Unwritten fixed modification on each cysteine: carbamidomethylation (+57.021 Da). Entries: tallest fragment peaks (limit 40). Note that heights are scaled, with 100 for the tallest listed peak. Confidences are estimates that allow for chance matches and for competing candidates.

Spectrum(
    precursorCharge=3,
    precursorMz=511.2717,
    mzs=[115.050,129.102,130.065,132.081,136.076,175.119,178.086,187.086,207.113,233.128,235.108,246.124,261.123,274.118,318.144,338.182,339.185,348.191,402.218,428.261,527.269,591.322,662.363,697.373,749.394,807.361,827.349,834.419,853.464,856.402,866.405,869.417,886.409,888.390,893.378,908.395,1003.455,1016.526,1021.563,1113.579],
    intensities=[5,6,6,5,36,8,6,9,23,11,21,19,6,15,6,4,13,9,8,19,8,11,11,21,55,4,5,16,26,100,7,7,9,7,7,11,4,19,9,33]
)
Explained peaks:
mz,ion
136.076,imm(Y)
175.119,y1
207.113,a2
235.108,b2
318.144,PYG internal
348.191,b3
527.269,y5
697.373,y7
853.464,y9
1016.526,y10
1113.579,y11
Potential peptides:
#1 AYLAPYGVGLGHASR 99%
Modifications: none
Elemental formula: C70H106N20O19
Precursor mass error: -0.7 ppm
Intensity explained: 35%
Cleavages seen: 8 of 14
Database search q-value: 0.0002
Protein's organism: Nitrososphaera viennensis
Neutral mass: 1530.793 Da
Order not shown by the fragments: A1-Y2, G7-V8, G9-L10, G11-S14

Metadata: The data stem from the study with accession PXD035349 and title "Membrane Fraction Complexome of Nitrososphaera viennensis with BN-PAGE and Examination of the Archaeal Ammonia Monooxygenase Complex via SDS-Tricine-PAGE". Sampled organism(s): Nitrososphaera viennensis EN76. Enzyme: trypsin. Spectrometer: Q Exactive HF. Note that fragments of known charge are reported as if singly charged.